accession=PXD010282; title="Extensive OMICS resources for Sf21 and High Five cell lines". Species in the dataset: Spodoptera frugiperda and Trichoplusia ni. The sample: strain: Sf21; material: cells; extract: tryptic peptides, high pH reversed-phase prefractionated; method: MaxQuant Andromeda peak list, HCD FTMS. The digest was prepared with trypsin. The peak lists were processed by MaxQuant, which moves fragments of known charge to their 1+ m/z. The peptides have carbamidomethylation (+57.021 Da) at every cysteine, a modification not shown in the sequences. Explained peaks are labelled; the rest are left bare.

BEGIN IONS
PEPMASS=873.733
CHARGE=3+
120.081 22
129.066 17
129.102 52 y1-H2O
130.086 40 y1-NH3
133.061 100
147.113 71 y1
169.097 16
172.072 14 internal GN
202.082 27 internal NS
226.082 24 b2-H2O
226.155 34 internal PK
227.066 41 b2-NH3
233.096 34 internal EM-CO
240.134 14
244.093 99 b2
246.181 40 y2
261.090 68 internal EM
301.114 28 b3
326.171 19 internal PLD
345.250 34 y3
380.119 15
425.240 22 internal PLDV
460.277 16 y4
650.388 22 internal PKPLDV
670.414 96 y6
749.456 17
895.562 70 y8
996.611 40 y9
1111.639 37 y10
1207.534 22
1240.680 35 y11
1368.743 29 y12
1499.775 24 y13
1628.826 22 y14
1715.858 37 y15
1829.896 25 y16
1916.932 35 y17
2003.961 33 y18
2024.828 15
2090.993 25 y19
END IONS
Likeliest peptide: DQGNNSSSNSEMQEDTPKPLDVVK
P(correct): 99%
Modified residues: none
Calculated monoisotopic mass: 2618.1766 Da
Matched intensity: 83%
Bond coverage: 19 of 23
Protein match: SFRICE_013410 (SFRICE_013410, A0A2H1X048)
Protein's organism: Spodoptera frugiperda
Precursor neutral mass: 2618.177 Da
Order taken from the database: D1-Q2, P17-K18, P19-L20